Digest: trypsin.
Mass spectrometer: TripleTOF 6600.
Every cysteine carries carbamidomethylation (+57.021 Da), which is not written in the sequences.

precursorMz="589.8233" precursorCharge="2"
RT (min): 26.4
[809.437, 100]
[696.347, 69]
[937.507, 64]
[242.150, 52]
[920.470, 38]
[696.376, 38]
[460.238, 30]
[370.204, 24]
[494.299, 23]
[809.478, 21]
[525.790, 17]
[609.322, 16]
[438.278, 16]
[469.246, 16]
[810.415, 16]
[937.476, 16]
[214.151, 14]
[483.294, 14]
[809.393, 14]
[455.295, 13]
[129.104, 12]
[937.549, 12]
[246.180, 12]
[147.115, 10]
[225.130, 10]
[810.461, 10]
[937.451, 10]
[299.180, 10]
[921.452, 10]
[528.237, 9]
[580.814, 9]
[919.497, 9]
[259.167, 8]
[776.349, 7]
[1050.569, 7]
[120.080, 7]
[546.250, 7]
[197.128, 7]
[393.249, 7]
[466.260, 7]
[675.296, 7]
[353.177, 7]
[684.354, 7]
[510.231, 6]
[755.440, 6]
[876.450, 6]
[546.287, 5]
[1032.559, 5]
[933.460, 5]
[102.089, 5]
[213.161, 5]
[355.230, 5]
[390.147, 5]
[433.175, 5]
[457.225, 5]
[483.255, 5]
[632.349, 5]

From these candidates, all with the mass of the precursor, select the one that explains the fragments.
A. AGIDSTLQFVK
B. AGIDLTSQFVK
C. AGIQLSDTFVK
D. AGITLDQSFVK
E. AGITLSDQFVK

C
Matched b and y ions per candidate: 9 for A, 9 for B, 15 for C, 9 for D and 9 for E.

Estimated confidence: confident
Peak identities:
- F immonium, 120.08
- y1, 147.12
- b3, 242.15
- y2, 246.18
- b4-NH3, 353.18
- int. IQL, 355.23
- b4, 370.20
- y3, 393.25
- a5, 455.30
- b5-NH3, 466.26
- y8++, 469.25
- b5, 483.29
- y4, 494.30
- y9++, 525.79
- precursor-H2O++, 580.81
- y5, 609.32
- y6, 696.35
- y7, 809.44
- y8-H2O, 919.50
- y8-NH3, 920.47
- b9, 933.46
- y8, 937.51
- y9-H2O, 1032.56
- y9, 1050.57